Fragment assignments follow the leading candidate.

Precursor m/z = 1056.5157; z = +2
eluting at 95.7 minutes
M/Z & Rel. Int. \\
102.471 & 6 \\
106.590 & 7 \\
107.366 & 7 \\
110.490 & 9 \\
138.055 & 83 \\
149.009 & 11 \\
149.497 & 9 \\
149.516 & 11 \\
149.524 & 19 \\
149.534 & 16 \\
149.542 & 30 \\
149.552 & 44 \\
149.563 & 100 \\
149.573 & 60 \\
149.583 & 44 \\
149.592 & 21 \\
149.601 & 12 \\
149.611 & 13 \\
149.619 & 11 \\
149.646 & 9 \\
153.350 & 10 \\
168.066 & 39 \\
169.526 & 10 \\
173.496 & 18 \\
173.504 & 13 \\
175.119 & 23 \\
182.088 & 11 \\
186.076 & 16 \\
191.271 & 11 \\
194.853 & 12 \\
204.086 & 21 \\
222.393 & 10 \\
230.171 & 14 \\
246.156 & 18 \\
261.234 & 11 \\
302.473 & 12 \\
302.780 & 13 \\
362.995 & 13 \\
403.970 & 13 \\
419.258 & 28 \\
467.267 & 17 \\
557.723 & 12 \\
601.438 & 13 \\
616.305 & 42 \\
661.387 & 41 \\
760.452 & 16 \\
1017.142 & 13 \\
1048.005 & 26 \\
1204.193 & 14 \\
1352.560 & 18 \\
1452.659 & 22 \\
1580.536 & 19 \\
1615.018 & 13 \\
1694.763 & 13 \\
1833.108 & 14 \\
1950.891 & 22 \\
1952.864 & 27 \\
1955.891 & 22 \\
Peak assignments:
y1 +R: 175.119
y2 +A: 246.156
y6: 616.305
b1 +[+304.2071]-N: 419.258
b3 +LE: 661.387
b4 +V: 760.452
precursor-NH3^2: 1048.005
Candidate: [+304.2071]-NLEVSSC[+57.0215]VSSEGPSEAR (0.90)
Modifications: a TMTpro tag on the N-terminus and carbamidomethylation on C7 | Monoisotopic mass: 2111.0126 Da | Share of listed intensity explained: 16% | Bonds covered: 6 of 16 | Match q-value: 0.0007 | Residues whose order the peaks leave open: L2-E3, S5-E11, G12-E15

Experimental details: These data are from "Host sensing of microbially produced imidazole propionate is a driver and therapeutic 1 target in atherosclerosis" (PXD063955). The biological source of the sample is Mus musculus. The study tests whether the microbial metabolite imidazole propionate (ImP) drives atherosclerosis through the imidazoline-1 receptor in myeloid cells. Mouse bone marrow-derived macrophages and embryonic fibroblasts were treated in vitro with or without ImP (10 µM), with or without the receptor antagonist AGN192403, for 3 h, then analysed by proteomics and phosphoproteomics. Protease used: trypsin. Note that the data were acquired on Orbitrap Fusion with HCD fragmentation.